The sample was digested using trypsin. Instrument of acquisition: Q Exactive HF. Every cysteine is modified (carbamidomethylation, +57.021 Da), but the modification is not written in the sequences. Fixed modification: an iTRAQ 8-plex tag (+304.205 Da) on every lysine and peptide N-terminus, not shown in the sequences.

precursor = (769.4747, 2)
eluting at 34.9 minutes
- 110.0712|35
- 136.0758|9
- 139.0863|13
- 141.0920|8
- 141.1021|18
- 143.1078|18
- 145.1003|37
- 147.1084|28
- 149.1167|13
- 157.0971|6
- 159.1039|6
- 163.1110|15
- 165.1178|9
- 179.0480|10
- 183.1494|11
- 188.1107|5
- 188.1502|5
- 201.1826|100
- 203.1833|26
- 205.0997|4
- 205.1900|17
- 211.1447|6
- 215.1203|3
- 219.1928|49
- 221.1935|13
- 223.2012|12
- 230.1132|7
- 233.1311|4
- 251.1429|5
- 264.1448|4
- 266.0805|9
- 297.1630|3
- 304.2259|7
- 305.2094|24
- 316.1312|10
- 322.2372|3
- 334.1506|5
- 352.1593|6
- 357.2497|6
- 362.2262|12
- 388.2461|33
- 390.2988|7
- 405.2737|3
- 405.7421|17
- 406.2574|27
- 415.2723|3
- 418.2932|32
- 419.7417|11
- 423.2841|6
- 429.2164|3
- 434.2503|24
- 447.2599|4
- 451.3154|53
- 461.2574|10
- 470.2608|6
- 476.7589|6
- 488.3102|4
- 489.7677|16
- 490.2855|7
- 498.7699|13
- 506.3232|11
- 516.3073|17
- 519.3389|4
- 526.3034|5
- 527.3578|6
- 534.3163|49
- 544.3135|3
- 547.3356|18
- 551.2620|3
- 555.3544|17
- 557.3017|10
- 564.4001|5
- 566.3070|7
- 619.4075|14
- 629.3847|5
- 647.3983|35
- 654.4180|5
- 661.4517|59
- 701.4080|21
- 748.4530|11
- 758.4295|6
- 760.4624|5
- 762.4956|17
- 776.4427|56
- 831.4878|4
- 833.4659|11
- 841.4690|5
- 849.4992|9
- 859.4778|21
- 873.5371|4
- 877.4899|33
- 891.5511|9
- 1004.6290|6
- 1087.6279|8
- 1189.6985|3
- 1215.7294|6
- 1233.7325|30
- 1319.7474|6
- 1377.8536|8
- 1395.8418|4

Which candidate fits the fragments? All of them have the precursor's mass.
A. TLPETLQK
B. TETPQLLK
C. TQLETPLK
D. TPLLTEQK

C. Matched b and y fragment ions: 4 for A, 4 for B, 12 for C and 3 for D.

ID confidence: very high, 99%
Assignments:
305.2094	whole tag
406.2574	b(1)
451.3154	y(1)
506.3232	a(2)
516.3073	b(2)-18
534.3163	b(2)
564.4001	y(2)
619.4075	a(3)
629.3847	b(3)-18
647.3983	b(3)
661.4517	y(3)
758.4295	b(4)-18
760.4624	prec-18^2
762.4956	y(4)
776.4427	b(4)
849.4992	a(5)
859.4778	b(5)-18
873.5371	y(5)-18
877.4899	b(5)
891.5511	y(5)
1004.6290	y(6)
1087.6279	b(7)